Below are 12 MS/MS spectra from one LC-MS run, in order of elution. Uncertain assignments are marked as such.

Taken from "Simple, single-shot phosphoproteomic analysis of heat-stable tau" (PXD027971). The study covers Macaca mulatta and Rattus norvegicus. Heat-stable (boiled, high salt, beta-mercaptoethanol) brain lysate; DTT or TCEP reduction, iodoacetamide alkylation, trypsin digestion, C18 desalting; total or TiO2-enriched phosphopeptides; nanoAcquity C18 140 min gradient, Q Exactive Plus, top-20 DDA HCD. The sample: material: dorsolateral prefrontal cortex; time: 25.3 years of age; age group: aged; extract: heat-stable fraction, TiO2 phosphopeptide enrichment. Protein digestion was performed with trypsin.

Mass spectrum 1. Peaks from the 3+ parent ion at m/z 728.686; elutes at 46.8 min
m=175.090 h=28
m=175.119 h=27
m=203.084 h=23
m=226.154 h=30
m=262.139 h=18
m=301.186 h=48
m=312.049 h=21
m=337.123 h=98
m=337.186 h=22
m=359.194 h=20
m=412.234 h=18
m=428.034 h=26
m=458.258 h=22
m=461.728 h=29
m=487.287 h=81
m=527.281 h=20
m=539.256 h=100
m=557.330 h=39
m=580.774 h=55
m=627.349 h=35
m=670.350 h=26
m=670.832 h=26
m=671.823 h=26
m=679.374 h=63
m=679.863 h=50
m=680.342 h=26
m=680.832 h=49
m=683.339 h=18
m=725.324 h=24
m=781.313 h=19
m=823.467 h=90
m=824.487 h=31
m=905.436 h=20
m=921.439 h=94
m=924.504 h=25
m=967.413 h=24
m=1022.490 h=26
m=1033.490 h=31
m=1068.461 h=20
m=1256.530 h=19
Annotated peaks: 921.439 = y8+, 823.467 = y8-H3PO4+, 487.287 = y4+, 557.330 = b5+, 627.349 = y6-H3PO4+, 1033.490 = b9+, 226.154 = int. PK, 671.823 = b12-NH3++, 1022.490 = y9+, 680.342 = b12++, 924.504 = y9-H3PO4+, 725.324 = y6+, 458.258 = b4+, 359.194 = b3+, 905.436 = b8+, 412.234 = y8-H3PO4++, 262.139 = y2+
Leading candidate: KTEVVM[+15.9949]NSQQTPVGT[+79.9663]PKDK picked at isotope +1
Estimated confidence: highly likely, 95%
Also possible: none in contention
Modified residues: oxidation on M6 and phosphorylation on T15
Theoretical neutral mass: 2182.0341 Da
Measured neutral mass: 2183.036 Da (M+1 peak)

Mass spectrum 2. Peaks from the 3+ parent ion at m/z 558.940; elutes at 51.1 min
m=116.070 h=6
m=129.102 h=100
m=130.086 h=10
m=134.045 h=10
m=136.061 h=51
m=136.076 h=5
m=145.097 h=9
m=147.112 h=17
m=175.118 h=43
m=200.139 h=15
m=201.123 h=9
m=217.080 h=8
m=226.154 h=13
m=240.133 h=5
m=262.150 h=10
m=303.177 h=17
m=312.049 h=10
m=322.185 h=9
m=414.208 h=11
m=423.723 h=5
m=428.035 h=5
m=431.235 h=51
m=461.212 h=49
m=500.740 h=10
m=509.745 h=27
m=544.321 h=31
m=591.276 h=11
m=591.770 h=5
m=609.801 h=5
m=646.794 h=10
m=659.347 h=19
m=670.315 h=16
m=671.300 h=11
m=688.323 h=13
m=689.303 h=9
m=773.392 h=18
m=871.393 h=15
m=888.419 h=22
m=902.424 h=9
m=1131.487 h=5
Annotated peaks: 431.235 = y3+, 175.118 = y1+, 544.321 = y4+, 888.419 = y7+, 659.347 = y5+, 773.392 = y6+, 303.177 = y2+, 670.315 = b7-H2O+, 871.393 = y7-NH3+, 688.323 = b7+, 414.208 = y3-NH3+, 671.300 = b7-NH3+, 902.424 = b9+, 1131.487 = b11+
Leading candidate: KVNN[+0.9840]GSSVDNDIQQR
Estimated confidence: more likely than not, 80%
Also possible: KVN[+0.9840]NGSSVDNDIQQR (less likely, 15%)
Positional isomers that this scan does not fully resolve.
Measured neutral mass: 1673.798 Da

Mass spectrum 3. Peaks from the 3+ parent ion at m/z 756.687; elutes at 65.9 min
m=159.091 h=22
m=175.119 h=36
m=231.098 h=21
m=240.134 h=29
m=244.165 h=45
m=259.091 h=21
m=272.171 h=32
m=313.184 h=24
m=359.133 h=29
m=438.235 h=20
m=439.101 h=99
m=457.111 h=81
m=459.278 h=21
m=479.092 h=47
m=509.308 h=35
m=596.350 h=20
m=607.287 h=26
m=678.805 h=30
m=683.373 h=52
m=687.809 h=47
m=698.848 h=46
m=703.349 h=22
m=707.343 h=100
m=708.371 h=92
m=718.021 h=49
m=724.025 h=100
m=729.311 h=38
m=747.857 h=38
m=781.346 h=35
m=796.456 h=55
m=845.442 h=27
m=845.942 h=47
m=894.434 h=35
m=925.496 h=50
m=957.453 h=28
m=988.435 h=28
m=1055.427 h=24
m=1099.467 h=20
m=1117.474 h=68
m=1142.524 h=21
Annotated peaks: 724.025 = precursor-H3PO4+++, 1117.474 = b11+, 796.456 = y8-H3PO4+, 683.373 = y7-H3PO4+, 925.496 = y9-H3PO4+, 687.809 = b13++, 244.165 = y2+, 729.311 = b7+, 509.308 = y5-H3PO4+, 894.434 = y8+, 781.346 = y7+, 678.805 = b13-H2O++, 988.435 = b10+, 607.287 = y5+, 313.184 = y3-H3PO4+, 231.098 = a2+, 259.091 = b2+, 1099.467 = b11-H2O+
Leading candidate: EEAAGRN[+0.9840]TSAEKELSSPVS[+79.9663]PK
Estimated confidence: highly likely, 90%
Also possible: none in contention
Modified residues: deamidation on N7 and phosphorylation on S19
Theoretical neutral mass: 2267.0319 Da
Measured neutral mass: 2267.039 Da

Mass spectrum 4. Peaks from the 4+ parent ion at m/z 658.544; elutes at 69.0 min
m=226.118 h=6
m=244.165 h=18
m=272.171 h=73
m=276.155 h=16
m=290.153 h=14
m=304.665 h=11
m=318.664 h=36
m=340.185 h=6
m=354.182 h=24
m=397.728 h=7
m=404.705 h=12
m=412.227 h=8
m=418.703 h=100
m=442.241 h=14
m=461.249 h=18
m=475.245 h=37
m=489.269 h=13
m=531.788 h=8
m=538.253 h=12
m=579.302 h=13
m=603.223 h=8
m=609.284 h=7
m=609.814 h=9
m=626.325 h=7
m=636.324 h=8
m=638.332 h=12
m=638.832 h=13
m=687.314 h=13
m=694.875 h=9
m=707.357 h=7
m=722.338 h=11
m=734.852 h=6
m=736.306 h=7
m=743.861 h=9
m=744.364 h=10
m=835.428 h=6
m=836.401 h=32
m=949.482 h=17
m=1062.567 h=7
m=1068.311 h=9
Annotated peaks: 418.703 = b8++, 272.171 = y2+, 475.245 = b9++, 318.664 = b6++, 836.401 = b8+, 354.182 = b7++, 949.482 = b9+, 290.153 = b5++, 442.241 = b4+, 579.302 = b5+, 538.253 = b15+++, 412.227 = y4-H3PO4+, 636.324 = b6+, 531.788 = b10++, 1062.567 = b10+, 707.357 = b7+, 736.306 = y13-H3PO4++
Leading candidate: ARVDHGAEIITQS[+79.9663]PGRSS[+79.9663]VAS[+79.9663]PR
Estimated confidence: about even, 45%
Also possible: ARVDHGAEIITQS[+79.9663]PGRS[+79.9663]SVAS[+79.9663]PR (about even, 40%); ARVDHGAEIIT[+79.9663]QSPGRSS[+79.9663]VAS[+79.9663]PR (less likely, 5%); ARVDHGAEIIT[+79.9663]QSPGRS[+79.9663]SVAS[+79.9663]PR (less likely, 5%)
Positional isomers that this scan does not fully resolve.
Measured neutral mass: 2630.147 Da

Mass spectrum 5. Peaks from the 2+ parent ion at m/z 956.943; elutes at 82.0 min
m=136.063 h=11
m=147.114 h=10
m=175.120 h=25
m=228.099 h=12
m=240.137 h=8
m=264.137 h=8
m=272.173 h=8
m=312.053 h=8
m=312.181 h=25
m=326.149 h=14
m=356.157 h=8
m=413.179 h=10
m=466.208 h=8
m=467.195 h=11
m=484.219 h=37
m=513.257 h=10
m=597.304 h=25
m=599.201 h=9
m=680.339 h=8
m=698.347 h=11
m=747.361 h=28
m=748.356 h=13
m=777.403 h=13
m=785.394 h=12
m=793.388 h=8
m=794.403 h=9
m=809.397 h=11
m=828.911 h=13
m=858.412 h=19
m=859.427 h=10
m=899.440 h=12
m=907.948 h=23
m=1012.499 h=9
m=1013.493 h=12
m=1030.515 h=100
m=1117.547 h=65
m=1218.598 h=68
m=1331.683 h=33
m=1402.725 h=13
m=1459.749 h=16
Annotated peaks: 1030.515 = y9+, 1218.598 = y11+, 1117.547 = y10+, 484.219 = b6-H3PO4+, 1331.683 = y12+, 747.361 = y6+, 597.304 = b7-H3PO4+, 175.120 = y1+, 312.181 = y2+, 907.948 = precursor-H3PO4++, 1459.749 = y14+, 828.911 = y16-H3PO4++, 1402.725 = y13+, 228.099 = b3-H3PO4+, 1013.493 = y9-NH3+, 698.347 = b8-H3PO4+, 413.179 = b5-H3PO4+, 513.257 = y4+, 1012.499 = y9-H2O+, 794.403 = y15++, 356.157 = b4-H3PO4+
Leading candidate: SAS[+79.9663]QGALTSPSVSFSNHR
Estimated confidence: more likely than not, 75%
Also possible: S[+79.9663]ASQGALTSPSVSFSNHR (less likely, 10%)
Positional isomers that this scan does not fully resolve.
Measured neutral mass: 1911.871 Da

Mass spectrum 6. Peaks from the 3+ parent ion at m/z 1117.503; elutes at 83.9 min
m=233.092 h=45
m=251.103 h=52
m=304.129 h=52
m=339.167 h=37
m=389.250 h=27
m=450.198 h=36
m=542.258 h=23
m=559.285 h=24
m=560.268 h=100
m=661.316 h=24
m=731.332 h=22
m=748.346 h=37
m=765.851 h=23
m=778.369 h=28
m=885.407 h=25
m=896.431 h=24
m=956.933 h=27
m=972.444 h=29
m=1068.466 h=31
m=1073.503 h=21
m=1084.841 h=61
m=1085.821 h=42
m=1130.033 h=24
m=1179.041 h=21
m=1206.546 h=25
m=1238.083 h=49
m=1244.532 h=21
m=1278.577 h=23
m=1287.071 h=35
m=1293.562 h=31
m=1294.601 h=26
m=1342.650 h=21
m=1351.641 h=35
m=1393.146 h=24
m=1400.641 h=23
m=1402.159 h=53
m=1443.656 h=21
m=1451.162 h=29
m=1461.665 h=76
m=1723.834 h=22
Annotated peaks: 560.268 = y6+, 1461.665 = y15+, 1084.841 = precursor-H3PO4+++, 1402.159 = y27-H3PO4++, 304.129 = b3-H2O+, 251.103 = b2+, 1238.083 = y24-H3PO4++, 233.092 = b2-H2O+, 748.346 = y8+, 450.198 = b4+, 1287.071 = y24++, 1351.641 = y26-H3PO4++, 1293.562 = y13+, 972.444 = y10+, 1451.162 = y27++, 778.369 = b7+, 956.933 = y18++, 1294.601 = y25-H3PO4++, 1206.546 = y12+, 885.407 = y9+, 896.431 = b16-H3PO4++, 661.316 = y7+, 1130.033 = y22-H3PO4++, 1400.641 = y26++, 542.258 = y6-H2O+, 765.851 = y16-H3PO4++, 731.332 = y15++, 1179.041 = y22++, 1443.656 = y15-H2O+
Leading candidate: YSAQTNITDESLDRKS[+79.9663]PASSFSHSTPSGN[+0.9840]GK
Estimated confidence: highly likely, 90%
Also possible: none in contention
Modified residues: phosphorylation on S16 and deamidation on N29
Theoretical neutral mass: 3349.4736 Da
Measured neutral mass: 3349.487 Da

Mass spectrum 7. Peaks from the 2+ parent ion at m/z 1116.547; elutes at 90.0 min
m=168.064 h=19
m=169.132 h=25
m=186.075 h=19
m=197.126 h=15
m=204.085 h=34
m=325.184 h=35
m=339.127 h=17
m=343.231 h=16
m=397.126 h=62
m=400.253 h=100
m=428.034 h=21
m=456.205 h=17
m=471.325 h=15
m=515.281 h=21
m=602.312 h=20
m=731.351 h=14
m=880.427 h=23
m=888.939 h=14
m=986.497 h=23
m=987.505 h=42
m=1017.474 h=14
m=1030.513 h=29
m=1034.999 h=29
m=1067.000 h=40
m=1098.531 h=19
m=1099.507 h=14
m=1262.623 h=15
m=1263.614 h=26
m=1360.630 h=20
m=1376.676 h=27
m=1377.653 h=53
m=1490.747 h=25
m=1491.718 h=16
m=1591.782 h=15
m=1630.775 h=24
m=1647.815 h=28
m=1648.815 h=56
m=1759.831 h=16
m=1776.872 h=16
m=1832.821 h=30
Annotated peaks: 400.253 = y4+, 1648.815 = y15+, 1377.653 = y12+, 987.505 = y9+, 325.184 = int. PVQ, 1832.821 = b17+, 1030.513 = y19++, 1263.614 = y11+, 1490.747 = y13+, 169.132 = int. PV-CO, 1630.775 = b15+, 880.427 = y16-NH3++, 515.281 = y5+, 1360.630 = y12-NH3+, 602.312 = y6+, 1098.531 = b11-H2O+, 339.127 = b4-H2O+, 456.205 = b5+, 343.231 = y3+, 1759.831 = y16-NH3+, 1776.872 = y16+, 1591.782 = y14+, 197.126 = int. PV, 888.939 = y16++, 1099.507 = b11-NH3+, 731.351 = y7+
Leading candidate: GDSPVQGTINFEQKESN[+0.9840]GPVK
Estimated confidence: almost certain, 99%
Also possible: none in contention
Modified residues: deamidation on N17
Theoretical neutral mass: 2231.0706 Da
Measured neutral mass: 2231.079 Da

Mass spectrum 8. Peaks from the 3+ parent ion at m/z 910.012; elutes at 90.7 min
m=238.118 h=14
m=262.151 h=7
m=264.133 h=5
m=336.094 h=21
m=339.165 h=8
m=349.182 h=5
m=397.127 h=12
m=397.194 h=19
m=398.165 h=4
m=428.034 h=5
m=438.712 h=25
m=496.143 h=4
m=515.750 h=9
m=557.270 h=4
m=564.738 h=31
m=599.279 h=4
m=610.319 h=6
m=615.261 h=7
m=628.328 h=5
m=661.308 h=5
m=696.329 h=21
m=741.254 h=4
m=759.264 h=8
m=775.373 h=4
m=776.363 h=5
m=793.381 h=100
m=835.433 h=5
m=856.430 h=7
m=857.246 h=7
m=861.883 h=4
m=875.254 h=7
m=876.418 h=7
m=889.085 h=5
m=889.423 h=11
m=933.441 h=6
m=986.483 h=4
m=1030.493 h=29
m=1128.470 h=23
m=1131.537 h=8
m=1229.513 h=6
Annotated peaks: 793.381 = y7+, 564.738 = y10++, 1030.493 = y10-H3PO4+, 438.712 = y8-H3PO4++, 1128.470 = y10+, 696.329 = y6+, 336.094 = int. T[+79.9663]PG, 397.194 = y7++, 515.750 = y10-H3PO4++, 1131.537 = y11-H3PO4+, 876.418 = y8-H3PO4+, 262.151 = y2+, 875.254 = b8-H3PO4+, 615.261 = y11++, 1229.513 = y11+, 933.441 = y9-H3PO4+, 349.182 = y3+, 496.143 = b5-H3PO4+, 775.373 = y7-H2O+, 599.279 = y5+
Leading candidate: SGTS[+79.9663]T[+79.9663]PTT[+79.9663]PGSTAITPGT[+79.9663]PPSYSSR
Estimated confidence: about even, 40%
Also possible: SGTS[+79.9663]T[+79.9663]PT[+79.9663]TPGSTAITPGT[+79.9663]PPSYSSR (less likely, 10%); S[+79.9663]GTST[+79.9663]PT[+79.9663]TPGSTAITPGT[+79.9663]PPSYSSR (less likely, 10%); SGTS[+79.9663]T[+79.9663]PTTPGS[+79.9663]TAITPGT[+79.9663]PPSYSSR (less likely, 5%); none of these (less likely, 35%)
Positional isomers that this scan does not fully resolve.
Measured neutral mass: 2727.014 Da

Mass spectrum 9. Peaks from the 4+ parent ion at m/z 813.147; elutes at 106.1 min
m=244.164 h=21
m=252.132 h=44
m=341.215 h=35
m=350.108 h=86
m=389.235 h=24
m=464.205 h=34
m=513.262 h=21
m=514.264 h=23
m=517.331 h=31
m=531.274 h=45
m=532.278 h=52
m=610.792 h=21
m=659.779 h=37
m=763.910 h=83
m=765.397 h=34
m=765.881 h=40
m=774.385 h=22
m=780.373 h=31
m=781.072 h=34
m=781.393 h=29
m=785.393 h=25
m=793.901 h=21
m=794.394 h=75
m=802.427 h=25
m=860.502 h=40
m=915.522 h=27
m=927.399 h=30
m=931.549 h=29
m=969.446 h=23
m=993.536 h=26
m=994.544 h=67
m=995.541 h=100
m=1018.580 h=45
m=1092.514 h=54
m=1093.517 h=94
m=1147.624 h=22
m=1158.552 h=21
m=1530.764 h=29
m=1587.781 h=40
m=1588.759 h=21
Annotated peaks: 1018.580 = y9+, 860.502 = y7+, 765.397 = y14++, 517.331 = y4+, 931.549 = y8+, 785.393 = y15-NH3++, 389.235 = y3+, 793.901 = y15++
Leading candidate: NVPAT[+79.9663]PPRTGS[+79.9663]PLTIGPGNDQSATEIKIEK picked at isotope +1
Estimated confidence: less likely, 30%
Also possible: NVPAT[+79.9663]PPRTGSPLT[+79.9663]IGPGNDQ[+0.9840]SATEIKIEK (less likely, 10%); NVPAT[+79.9663]PPRTGSPLT[+79.9663]IGPGN[+0.9840]DQSATEIKIEK (less likely, 5%); none of these (about even, 55%)
Measured neutral mass: 3248.559 Da (M+1 peak)

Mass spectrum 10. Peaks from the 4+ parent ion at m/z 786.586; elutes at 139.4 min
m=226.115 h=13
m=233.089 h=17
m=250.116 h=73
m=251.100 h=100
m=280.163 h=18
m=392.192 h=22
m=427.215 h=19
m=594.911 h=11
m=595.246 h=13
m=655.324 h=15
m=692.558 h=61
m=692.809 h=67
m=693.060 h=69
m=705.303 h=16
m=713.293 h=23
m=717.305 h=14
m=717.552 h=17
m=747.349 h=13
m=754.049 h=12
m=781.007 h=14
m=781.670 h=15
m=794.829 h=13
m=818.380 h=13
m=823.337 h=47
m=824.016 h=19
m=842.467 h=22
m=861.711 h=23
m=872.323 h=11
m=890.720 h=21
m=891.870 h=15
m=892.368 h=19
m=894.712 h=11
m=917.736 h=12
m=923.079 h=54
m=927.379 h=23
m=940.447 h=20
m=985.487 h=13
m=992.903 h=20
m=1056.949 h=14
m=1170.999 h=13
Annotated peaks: 250.116 = a2+, 823.337 = y14-H3PO4++, 927.379 = y16-H3PO4++, 713.293 = y12-H3PO4++, 392.192 = y6++, 992.903 = y17-H3PO4++, 892.368 = y15-H3PO4++ isotope, 891.870 = y15-H3PO4++, 1056.949 = y18-H3PO4++, 794.829 = y13-H3PO4++, 1170.999 = y20-H3PO4++, 872.323 = y14++
Leading candidate: NYPSLELDKMAHGYGEES[+79.9663]EEERGHER picked at isotope +1
Estimated confidence: about even, 60%
Also possible: none of these (about even, 40%)
Measured neutral mass: 3142.315 Da (M+1 peak)

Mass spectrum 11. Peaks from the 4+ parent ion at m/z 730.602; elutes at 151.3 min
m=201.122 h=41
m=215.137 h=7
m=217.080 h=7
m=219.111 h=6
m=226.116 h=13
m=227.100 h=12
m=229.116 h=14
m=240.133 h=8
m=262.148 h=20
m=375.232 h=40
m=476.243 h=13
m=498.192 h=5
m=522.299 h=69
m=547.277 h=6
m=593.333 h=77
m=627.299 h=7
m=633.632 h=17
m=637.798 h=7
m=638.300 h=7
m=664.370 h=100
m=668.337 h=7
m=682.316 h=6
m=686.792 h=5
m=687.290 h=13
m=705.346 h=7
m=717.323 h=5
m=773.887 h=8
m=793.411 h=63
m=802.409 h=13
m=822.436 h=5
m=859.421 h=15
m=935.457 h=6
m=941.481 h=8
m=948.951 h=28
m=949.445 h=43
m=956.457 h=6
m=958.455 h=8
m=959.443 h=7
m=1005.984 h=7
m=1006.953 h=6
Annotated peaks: 664.370 = y6+, 593.333 = y5+, 522.299 = y4+, 793.411 = y7+, 201.122 = int. LS, 375.232 = y3+, 262.148 = y2+, 229.116 = int. DL, 227.100 = int. PE, 240.133 = b2-H2O+, 773.887 = b14++, 941.481 = b8+, 217.080 = int. SE, 1006.953 = b18++, 219.111 = int. AF
Leading candidate: KEKPELSEPSHLNGPSS[+79.9663]DLEAAFLSR picked at isotope +1
Estimated confidence: about even, 40%
Also possible: KEKPELSEPSHLNGPS[+79.9663]SDLEAAFLSR picked at isotope +1 (less likely, 30%); KEKPELSEPSHLN[+0.9840]GPS[+79.9663]SDLEAAFLSR (less likely, 15%); KEKPELSEPS[+79.9663]HLNGPSSDLEAAFLSR picked at isotope +1 (less likely, 5%)
Measured neutral mass: 2918.379 Da (M+1 peak)

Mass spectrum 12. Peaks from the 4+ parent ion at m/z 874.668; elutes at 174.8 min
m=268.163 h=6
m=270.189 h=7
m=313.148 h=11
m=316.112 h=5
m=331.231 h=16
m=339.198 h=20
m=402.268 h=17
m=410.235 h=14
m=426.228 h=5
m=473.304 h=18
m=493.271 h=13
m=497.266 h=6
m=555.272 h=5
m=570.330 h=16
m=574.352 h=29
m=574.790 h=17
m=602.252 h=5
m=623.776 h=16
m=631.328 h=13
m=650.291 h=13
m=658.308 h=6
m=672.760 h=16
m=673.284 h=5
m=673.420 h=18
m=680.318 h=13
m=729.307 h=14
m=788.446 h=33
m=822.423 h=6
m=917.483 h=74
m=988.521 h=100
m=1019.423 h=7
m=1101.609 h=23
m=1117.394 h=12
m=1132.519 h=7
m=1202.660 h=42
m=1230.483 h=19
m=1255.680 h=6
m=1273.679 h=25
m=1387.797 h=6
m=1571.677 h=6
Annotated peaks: 988.521 = y10+, 917.483 = y9+, 1202.660 = y12+, 788.446 = y8+, 574.352 = y6+, 1273.679 = y13+, 1101.609 = y11+, 339.198 = int. PQL, 1230.483 = b11-H3PO4+, 673.420 = y7+, 473.304 = y5+, 402.268 = y4+, 331.231 = y3+, 672.760 = b12-H3PO4++, 570.330 = b5+, 729.307 = b13-H3PO4++, 410.235 = int. PQLA, 1117.394 = b10-H3PO4+, 313.148 = int. SPQ, 270.189 = b2+, 1255.680 = y13-H2O+, 316.112 = int. AED, 426.228 = int. SPQL
Leading candidate: RLSNVS[+79.9663]S[+79.9663]S[+79.9663]GSINLLESPQLATLAEDVTAALAK
Estimated confidence: less likely, 20%
Also possible: RLSNVS[+79.9663]S[+79.9663]SGS[+79.9663]INLLESPQLATLAEDVTAALAK (less likely, 15%); RLSNVS[+79.9663]SS[+79.9663]GS[+79.9663]INLLESPQLATLAEDVTAALAK (less likely, 15%); RLSNVSS[+79.9663]S[+79.9663]GS[+79.9663]INLLESPQLATLAEDVTAALAK (less likely, 15%); none of these (less likely, 35%)
Positional isomers that this scan does not fully resolve.
Measured neutral mass: 3494.643 Da